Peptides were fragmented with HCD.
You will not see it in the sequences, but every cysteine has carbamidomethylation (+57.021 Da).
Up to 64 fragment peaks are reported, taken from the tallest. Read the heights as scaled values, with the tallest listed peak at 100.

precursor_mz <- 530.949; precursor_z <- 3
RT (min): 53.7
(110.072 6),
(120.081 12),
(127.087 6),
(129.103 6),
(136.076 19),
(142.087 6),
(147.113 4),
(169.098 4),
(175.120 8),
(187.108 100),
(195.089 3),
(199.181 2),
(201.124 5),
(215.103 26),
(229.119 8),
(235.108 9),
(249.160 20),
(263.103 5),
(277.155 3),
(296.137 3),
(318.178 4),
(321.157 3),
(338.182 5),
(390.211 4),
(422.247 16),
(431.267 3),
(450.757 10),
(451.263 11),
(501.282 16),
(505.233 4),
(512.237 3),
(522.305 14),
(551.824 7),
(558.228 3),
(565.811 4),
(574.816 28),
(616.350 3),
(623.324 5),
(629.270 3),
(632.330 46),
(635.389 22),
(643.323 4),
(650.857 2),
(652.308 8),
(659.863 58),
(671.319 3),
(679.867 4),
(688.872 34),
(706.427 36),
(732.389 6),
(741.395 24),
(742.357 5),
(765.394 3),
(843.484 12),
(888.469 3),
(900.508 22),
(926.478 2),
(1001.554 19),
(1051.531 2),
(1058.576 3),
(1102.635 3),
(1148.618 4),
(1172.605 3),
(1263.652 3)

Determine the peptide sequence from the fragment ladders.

Converting the precursor at m/z 530.949 (3+) to neutral mass gives 1589.825 Da.

From a start of water plus a proton (19.018), the y ions read from the C-terminal end:
y1 175.120: +156.102 = R
y2 338.182: +163.062 = Y
y3 451.263: +113.081 = L/I
y4 522.305: +71.042 = A
y5 635.389: +113.084 = L/I
y6 706.427: +71.038 = A
y7 843.484: +137.057 = H
y8 900.508: +57.024 = G
y9 1001.554: +101.046 = T
y10 1148.618: +147.064 = F
y11 1263.652: +115.034 = D
Last y ion to whole peptide (MH+): 327.18 = residues not identified by this step

Combined: [327.18]DFTGHALALYR. These steps give only the mass of each gap. Mass does not tell L from I, so L stands for either.

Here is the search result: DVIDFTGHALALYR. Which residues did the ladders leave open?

DVI accounts for the 327.18 gap (calc. 327.179).
The peptide's calculated mass is 1589.820 Da.

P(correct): 99%
Peak labels: a(2) 187.108 | y(11)++ 632.330 | y(6) 706.427 | y(12)++ 688.872 | y(10)++ 574.816 | b(2) 215.103 | y(8) 900.508 | y(5) 635.389 | int(LY-CO) 249.160 | imm. Y 136.076 | y(9) 1001.554 | y(7)++ 422.247 | y(9)++ 501.282 | y(4) 522.305 | imm. F 120.081 | y(7) 843.484 | y(3) 451.263 | y(8)++ 450.757 | int(DF-CO) 235.108 | y(1) 175.120 | int(ID) 229.119 | imm. H 110.072 | y(11)-H2O++ 623.324 | y(2) 338.182 | int(ID-CO) 201.124 | int(DF) 263.103 | y(12)-H2O++ 679.867 | y(10)-H2O++ 565.811 | y(10) 1148.618 | y(2)-NH3 321.157 | int(LY) 277.155 | int(GH) 195.089 | int(TGH) 296.137 | y(11) 1263.652 | b(10)-H2O 1051.531